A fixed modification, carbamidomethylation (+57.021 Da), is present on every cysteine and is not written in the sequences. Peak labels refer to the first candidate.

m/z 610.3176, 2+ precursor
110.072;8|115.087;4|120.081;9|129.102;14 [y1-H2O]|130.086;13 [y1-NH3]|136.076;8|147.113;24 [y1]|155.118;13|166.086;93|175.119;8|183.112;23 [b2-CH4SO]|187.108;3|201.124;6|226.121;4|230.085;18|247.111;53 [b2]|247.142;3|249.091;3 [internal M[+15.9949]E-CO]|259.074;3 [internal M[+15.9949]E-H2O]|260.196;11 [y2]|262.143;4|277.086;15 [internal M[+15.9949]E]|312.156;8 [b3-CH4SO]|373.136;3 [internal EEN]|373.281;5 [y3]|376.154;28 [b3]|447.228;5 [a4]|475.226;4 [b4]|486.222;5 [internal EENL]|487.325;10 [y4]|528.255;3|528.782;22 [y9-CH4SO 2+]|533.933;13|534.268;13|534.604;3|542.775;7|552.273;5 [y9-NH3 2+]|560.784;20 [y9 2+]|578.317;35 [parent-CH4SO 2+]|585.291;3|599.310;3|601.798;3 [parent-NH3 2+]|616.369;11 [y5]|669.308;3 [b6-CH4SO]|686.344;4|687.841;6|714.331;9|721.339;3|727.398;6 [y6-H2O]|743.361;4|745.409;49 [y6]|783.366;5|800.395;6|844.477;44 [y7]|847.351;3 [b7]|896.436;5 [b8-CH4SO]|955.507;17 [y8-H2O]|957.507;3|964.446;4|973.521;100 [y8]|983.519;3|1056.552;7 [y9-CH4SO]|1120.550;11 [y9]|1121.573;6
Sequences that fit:
#1 VM[+15.9949]EVEENLLK, confident, 99%
Elemental formula: C52H90N12O19S
Monoisotopic mass: 1218.6166 Da
Error: +3.3 ppm
Explained intensity: 67%
Precursor neutral mass: 1218.621 Da

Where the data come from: The sample analysed here came from Scophthalmus maximus. Recorded for this sample: material: liver lipid droplets; time: 48 hours post-injection; treatment: PBS injection (control). Digested with trypsin. The measurements used Q Exactive HF as the mass spectrometer and HCD for fragmentation.